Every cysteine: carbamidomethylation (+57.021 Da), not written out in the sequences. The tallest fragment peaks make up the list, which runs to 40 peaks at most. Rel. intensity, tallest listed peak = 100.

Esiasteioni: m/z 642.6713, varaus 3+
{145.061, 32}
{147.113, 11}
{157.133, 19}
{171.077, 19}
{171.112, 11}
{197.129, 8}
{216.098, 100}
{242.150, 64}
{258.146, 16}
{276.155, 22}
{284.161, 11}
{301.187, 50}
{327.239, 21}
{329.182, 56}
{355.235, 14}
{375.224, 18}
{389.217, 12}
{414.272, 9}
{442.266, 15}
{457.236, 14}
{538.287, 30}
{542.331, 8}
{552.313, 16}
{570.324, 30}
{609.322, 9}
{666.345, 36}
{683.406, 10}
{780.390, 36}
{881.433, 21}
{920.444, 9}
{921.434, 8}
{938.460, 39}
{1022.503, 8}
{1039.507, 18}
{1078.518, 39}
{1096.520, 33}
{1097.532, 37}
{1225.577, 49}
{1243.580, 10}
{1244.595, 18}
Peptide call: SGAILGAIFGTGTNGAYVEK, 99%
Modified residues: none; Molecular formula: C86H136N22O28; Intensity explained: 87%; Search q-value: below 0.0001; Protein match: glucokinase (SMACR_01265, A0A8S8ZXR2); Protein positions: 426-445; Measured neutral mass: 1924.992 Da; Order not shown by the fragments: S1-G2, G6-A7
Peaks accounted for:
{145.061, 32} b2
{147.113, 11} y1
{157.133, 19} unassigned
{171.077, 19} unassigned
{171.112, 11} int. LG
{197.129, 8} unassigned
{216.098, 100} b3
{242.150, 64} int. GAI
{258.146, 16} y2-H2O
{276.155, 22} y2
{284.161, 11} unassigned
{301.187, 50} a4
{327.239, 21} unassigned
{329.182, 56} b4
{355.235, 14} int. GAIL
{375.224, 18} y3
{389.217, 12} int. GAIF
{414.272, 9} a5
{442.266, 15} b5
{457.236, 14} unassigned
{538.287, 30} y4
{542.331, 8} a7
{552.313, 16} b7-H2O
{570.324, 30} b7
{609.322, 9} y5
{666.345, 36} y6
{683.406, 10} b8
{780.390, 36} y7
{881.433, 21} y8
{920.444, 9} y9-H2O
{921.434, 8} y9-NH3
{938.460, 39} y9
{1022.503, 8} unassigned
{1039.507, 18} y10
{1078.518, 39} y11-H2O
{1096.520, 33} y11
{1097.532, 37} y11 13C
{1225.577, 49} y12-H2O
{1243.580, 10} unassigned
{1244.595, 18} unassigned

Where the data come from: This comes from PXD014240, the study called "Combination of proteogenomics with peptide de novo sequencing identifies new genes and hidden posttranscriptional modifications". Taxon: Sordaria macrospora. Conditions of this sample: strain: R19027 (wild type); genotype: wild type; genome: PRJNA391581; material: mycelium; time: 7 days; medium: BMM liquid medium; method: trypsin digestion, pH 8. The proteins were cleaved with trypsin.